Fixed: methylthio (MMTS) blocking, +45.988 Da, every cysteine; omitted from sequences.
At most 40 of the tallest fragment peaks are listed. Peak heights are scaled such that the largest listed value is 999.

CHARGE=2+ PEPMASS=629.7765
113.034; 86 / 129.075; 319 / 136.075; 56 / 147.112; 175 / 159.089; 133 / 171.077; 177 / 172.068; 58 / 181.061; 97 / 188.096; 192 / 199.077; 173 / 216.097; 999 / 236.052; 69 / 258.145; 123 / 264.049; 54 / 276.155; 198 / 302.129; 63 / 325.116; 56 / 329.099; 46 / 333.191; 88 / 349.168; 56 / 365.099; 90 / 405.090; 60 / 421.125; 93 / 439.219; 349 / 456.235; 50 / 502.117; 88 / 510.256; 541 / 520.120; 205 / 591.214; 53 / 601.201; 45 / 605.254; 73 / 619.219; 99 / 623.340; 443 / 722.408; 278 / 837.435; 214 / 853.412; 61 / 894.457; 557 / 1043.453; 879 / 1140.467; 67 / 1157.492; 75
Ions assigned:
y1 +K	147.11
y2 +E	276.16
y3 +Y	439.22
y4 +A	510.26
y5 +I	623.34
y6 +V	722.41
y7 +D	837.44
y8 +G	894.46
y9 +C	1043.45
y10 +N	1157.49
b2 +TN	216.10
b3 +C	365.10
y2-H2O	258.15
y10-NH3	1140.47
b4-NH3	405.09
b5-NH3	520.12
NC-CO internal	236.05
NC internal	264.05
Imm-Y	136.08
Shortlist:
1) TNCGDVIAYEK | 99%
Chemical formula: C52H83N13O19S2 | Monoisotopic mass: 1257.5370 Da | Mass error: +1.2 ppm | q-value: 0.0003 | Protein: Peptidase A1 domain-containing protein (HPBE_LOCUS18174, A0A183G8H7) | Order not shown by the fragments: none

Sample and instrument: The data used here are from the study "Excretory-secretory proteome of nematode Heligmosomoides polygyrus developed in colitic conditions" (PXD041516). Sample from Heligmosomoides polygyrus bakeri. Recorded for this sample: material: excretory-secretory products; time: L4 stage (6 days post infection). Proteins were subjected to digestion with trypsin. Mass spectrometer: LTQ Orbitrap Elite.